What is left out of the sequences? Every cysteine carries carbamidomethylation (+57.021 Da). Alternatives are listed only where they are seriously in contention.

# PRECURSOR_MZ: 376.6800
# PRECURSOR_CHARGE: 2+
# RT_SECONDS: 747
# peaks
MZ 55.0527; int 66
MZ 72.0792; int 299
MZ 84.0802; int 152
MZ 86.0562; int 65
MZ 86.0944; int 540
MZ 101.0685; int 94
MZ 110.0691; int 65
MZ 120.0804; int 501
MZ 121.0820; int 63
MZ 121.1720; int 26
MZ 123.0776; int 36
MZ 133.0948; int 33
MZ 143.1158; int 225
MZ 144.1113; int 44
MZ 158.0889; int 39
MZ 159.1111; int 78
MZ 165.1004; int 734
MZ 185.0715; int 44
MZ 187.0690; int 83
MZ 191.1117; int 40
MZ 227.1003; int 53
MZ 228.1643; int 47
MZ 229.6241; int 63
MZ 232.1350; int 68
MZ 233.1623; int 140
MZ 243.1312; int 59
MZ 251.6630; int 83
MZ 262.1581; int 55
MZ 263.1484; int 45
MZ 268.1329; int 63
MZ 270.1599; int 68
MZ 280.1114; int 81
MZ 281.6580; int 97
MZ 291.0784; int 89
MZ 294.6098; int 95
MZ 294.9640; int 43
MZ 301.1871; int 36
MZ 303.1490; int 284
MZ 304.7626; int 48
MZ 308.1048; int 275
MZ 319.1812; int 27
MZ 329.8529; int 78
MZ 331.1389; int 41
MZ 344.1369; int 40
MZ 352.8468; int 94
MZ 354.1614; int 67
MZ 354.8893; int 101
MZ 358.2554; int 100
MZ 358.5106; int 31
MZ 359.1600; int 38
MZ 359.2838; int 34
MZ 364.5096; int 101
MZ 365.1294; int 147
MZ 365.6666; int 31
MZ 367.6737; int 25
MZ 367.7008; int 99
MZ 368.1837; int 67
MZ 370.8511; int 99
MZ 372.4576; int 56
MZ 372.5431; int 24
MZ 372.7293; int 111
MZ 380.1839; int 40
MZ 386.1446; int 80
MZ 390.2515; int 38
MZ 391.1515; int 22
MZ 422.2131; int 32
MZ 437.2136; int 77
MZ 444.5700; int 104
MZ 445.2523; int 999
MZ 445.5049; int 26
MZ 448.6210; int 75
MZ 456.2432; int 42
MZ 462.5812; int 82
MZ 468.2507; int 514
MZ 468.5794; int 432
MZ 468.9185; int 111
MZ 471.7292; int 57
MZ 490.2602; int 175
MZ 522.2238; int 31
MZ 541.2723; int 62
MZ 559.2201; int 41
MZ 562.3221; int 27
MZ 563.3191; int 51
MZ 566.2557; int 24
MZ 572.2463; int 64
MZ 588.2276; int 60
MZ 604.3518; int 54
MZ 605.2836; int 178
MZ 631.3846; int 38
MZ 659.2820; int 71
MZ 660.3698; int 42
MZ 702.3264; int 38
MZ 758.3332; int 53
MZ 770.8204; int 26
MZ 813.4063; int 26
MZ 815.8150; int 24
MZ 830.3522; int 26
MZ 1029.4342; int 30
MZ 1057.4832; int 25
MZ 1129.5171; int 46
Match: FCGGVGR - 65%
Neutral mass: 751.345 Da
Assignments: 445.2523 [y5]; 120.0804 [immonium F]; 72.0792 [immonium V]; 303.1490 [y6^2]; 308.1048 [b2]; 605.2836 [y6]; 365.1294 [b3]; 280.1114 [a2]; 121.0820 [immonium F isotope]; 367.6737 [precursor-H2O^2]

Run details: The sample under study is from Morus alba. The sample: material: suspension culture cells; extract: total protein, phenol extraction, tryptic digest. Digestion was done with trypsin. The spectra come from 6550 iFunnel Q-TOF LC/MS, and fragmentation was by CID.